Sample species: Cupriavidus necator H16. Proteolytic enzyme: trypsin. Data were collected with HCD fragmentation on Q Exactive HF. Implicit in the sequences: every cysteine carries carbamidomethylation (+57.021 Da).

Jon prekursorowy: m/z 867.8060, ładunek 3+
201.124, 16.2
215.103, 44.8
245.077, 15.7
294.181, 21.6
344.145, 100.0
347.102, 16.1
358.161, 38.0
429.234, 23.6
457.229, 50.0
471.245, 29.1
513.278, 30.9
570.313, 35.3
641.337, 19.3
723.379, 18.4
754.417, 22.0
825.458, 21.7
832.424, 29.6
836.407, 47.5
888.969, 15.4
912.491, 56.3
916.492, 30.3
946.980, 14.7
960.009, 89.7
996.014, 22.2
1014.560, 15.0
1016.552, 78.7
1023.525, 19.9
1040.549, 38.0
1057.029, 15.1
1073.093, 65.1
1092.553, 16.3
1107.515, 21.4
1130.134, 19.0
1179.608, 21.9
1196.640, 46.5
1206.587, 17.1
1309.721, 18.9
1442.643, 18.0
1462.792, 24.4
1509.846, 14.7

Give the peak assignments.
513.28 → y4
641.34 → y5 +Q
754.42 → y6 +I
825.46 → y7 +A
912.49 → y8 +S
1040.55 → y9 +Q
1196.64 → y11 +GV
1309.72 → y12 +L
1509.85 → y14 +SL
916.49 → y18++
960.01 → y19++ +S
1016.55 → y20++ +L
1073.09 → y21++ +L
215.10 → b2 +VD
344.15 → b3 +E
457.23 → b4 +I
570.31 → b5 +L
1179.61 → b12
1462.79 → b15 +LLG
1023.53 → y9-NH3
429.23 → a4
201.12 → int LS
245.08 → int DE
358.16 → int DEI
471.25 → int DEIL

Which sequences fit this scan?
VDEILLSGGHASLLGVQSAIQHQTK (confident, 99%)

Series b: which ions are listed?
b2, b3, b4, b5, b12 and b15.

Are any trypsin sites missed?
Zero missed sites.

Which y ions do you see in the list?
y4, y5, y6, y7, y8, y9, y11, y12, y14, y18, y19, y20 and y21.

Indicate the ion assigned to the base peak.
The m/z 344.145 peak is b3, meaning the first 3 residues (VDE), charge 1+.